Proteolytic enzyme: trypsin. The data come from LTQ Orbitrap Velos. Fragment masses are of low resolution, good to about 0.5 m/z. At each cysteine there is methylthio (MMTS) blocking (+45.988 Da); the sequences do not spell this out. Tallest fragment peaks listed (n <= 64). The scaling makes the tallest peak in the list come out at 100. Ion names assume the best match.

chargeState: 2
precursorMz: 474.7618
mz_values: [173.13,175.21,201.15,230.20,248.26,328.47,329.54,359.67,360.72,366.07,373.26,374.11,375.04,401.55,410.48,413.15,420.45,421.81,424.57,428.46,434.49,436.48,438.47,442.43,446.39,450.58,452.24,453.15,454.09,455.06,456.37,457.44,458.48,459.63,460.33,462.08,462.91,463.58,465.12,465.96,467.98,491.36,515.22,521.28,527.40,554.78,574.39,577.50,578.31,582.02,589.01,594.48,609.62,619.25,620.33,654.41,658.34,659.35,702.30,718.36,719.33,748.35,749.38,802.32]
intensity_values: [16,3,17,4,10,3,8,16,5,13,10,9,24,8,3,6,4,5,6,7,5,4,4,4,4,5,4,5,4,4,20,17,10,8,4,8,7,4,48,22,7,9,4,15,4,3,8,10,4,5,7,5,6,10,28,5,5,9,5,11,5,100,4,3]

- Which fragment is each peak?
  248.26 → y2
521.28 → y4
620.33 → y5
748.35 → y6
201.15 → b2
515.22 → b5
230.20 → y2-18
173.13 → a2
749.38 → y6 13C

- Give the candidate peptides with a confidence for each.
  TVQVSWTK (confidence 99%)

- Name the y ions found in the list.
  y2, y4, y5 and y6.

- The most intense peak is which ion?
  m/z 748.35 = y6; the last 6 residues (QVSWTK), charge 1+.

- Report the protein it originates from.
  Glutamate synthase [NADH] (BEMITA_LOCUS11509, A0A9P0AH95), residues 1951 to 1958.

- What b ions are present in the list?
  b2 and b5.